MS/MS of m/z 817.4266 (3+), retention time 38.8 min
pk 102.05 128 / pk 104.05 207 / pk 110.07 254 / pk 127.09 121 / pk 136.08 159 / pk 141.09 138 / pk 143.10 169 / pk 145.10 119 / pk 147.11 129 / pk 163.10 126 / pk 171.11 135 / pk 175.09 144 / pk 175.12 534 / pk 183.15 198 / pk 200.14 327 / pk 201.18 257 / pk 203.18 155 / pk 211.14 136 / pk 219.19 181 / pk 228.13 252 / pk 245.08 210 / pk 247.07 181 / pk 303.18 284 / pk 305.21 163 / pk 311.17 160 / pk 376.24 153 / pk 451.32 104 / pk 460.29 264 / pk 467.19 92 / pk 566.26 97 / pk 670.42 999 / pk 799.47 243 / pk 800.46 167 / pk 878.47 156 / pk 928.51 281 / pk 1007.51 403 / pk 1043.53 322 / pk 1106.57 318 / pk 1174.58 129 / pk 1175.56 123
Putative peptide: NLTIVHAEEVVAMDEEPITAIR
Reliability: 0.99
Formula: C106H176N28O36S
Error: +2.3 ppm
Explained intensity: 67%
Bonds covered: 11 of 21
Precursor neutral mass: 2449.258 Da
Matched peaks:
mz,ion
102.05,imm. E
104.05,imm. M
110.07,imm. H
171.11,VA internal
175.12,y1
183.15,PI-CO internal
200.14,a2
211.14,PI internal
228.13,b2
245.08,DE internal
247.07,MD internal
311.17,b3-H2O
460.29,y4
670.42,y6
799.47,y7
878.47,b8
928.51,y8
1007.51,b9
1043.53,y9
1106.57,b10
1174.58,y10

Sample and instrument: The sample was prepared from Microcystis aeruginosa. The protein sample was treated with trypsin for digestion. Mass spectrometer Q Exactive HF, fragmentation HCD.